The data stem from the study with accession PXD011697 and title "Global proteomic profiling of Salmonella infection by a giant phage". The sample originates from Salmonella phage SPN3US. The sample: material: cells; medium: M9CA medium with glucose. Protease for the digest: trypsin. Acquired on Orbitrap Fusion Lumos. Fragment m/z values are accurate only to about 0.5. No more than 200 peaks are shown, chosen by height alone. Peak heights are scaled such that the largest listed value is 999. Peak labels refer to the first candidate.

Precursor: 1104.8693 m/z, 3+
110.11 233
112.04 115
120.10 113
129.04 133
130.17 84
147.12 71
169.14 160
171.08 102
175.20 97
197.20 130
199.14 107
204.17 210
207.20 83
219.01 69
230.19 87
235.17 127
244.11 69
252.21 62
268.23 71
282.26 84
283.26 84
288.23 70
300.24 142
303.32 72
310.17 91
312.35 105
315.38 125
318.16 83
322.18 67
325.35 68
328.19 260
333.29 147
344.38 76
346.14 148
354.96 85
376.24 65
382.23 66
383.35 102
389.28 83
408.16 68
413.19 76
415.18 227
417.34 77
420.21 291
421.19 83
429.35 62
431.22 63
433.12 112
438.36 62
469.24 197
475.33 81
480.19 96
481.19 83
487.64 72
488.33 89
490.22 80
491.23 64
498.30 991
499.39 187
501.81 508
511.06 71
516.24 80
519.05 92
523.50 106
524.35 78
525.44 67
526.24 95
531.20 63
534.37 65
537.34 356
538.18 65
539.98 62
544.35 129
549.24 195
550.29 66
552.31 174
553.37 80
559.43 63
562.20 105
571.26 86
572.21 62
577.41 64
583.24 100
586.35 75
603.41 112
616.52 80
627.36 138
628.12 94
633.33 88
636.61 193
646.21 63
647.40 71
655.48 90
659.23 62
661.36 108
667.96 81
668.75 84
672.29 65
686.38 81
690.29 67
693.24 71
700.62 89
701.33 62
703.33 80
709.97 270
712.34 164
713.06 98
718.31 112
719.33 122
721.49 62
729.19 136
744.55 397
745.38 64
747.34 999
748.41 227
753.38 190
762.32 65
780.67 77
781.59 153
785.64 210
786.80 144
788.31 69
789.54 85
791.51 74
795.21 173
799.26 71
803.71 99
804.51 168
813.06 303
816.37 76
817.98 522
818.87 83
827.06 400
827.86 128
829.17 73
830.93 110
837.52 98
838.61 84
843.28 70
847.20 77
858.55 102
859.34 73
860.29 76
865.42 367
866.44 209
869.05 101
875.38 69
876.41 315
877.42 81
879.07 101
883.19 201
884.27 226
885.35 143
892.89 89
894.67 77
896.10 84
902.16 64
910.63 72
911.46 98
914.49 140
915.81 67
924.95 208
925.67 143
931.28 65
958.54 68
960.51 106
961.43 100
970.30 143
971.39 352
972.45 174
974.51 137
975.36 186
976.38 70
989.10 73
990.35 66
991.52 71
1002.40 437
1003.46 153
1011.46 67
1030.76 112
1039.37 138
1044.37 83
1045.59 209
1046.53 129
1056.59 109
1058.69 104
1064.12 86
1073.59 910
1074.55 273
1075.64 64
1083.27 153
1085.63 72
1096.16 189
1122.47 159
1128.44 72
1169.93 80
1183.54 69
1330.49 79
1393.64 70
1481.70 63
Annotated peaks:
147.12: y1 +K
204.17: y2 +G
333.29: y3 +E
420.21: y4 +S
549.24: y5 +E
747.34: y7 +PT
876.41: y8 +E
1122.47: y10 +M[Oxidation]V
1393.64: y13 +GTL
830.93: y16^2 +PVA
383.35: b3 +RLI
498.30: b4 +D
661.36: b5 +Y
718.31: b6 +G
865.42: b7 +F
1002.40: b8 +H
501.81: b8^2
1073.59: b9 +A
537.34: b9^2
709.97: b12^2 +PTM[Oxidation]
753.38: b13^2 +S
827.06: b14^2 +F
875.38: b15^2 +P
924.95: b16^2 +V
960.51: b17^2 +A
989.10: b18^2 +G
1096.16: b20^2 +TL
813.06: b22^3 +M[Oxidation]V
531.20: y5-H2O
252.21: b2-H2O
701.33: b6-NH3
974.51: a8
1045.59: a9
633.33: a5 or y6-NH3
110.11: imm H
120.10: imm F
421.19: y4 M+1
499.39: b4 M+1
550.29: y5 M+1
748.41: y7 M+1
866.44: b7 M+1
877.42: y8 M+1
1003.46: b8 M+1
1074.55: b9 M+1
Proposed peptide: RLIDYGFHAPTM[Oxidation]SFPVAGTLM[Oxidation]VEPTESEGK, secure
Molecular formula: C147H226N36O47S2; Precursor error: +0.5 ppm; Share of listed intensity explained: 39%; Cleavages seen: 22 of 29; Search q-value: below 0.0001